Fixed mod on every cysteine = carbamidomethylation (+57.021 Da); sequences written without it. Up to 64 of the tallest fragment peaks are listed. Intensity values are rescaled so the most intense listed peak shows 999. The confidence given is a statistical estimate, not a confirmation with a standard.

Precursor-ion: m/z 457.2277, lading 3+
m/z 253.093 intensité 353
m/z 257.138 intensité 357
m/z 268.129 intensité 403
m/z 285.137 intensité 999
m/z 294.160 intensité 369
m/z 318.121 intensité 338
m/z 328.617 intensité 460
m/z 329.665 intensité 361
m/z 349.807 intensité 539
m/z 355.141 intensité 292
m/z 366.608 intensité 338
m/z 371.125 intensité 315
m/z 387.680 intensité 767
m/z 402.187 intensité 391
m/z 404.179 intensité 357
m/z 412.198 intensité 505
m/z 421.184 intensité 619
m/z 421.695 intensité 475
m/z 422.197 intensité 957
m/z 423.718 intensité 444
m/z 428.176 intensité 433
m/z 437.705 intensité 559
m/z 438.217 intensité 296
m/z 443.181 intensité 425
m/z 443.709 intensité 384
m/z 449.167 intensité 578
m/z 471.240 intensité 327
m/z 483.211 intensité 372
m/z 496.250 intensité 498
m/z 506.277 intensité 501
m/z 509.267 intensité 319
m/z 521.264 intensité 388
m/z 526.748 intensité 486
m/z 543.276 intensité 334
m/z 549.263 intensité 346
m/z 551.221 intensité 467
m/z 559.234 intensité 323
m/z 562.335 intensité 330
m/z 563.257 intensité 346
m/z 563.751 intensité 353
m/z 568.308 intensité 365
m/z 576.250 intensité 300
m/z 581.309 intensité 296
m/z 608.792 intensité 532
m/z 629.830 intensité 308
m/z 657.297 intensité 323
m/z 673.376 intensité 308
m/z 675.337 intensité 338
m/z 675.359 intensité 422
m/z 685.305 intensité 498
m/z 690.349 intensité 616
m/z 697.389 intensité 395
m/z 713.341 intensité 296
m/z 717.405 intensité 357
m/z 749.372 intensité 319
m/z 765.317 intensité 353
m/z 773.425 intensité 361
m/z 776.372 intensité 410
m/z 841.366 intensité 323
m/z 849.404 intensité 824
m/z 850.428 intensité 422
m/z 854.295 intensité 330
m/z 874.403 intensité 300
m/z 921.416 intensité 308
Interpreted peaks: {"543.276": "y9²⁺", "285.137": "b2", "422.197": "b3", "521.264": "b4", "329.665": "b5²⁺", "874.403": "b7", "437.705": "b7²⁺", "257.138": "a2"}
Peptide: HFHVHDTYSVK [high, 95%]
Elemental formula: C63H88N18O17
Precursor mass error: +2.8 ppm
Matched intensity: 16%
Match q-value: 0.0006
Neutral mass: 1368.661 Da

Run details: Sample organism: Adineta vaga. Conditions of this sample: material: whole animal soluble protein extract. Digestion of the proteins employed trypsin. The mass spectrometer used for acquisition was timsTOF Pro.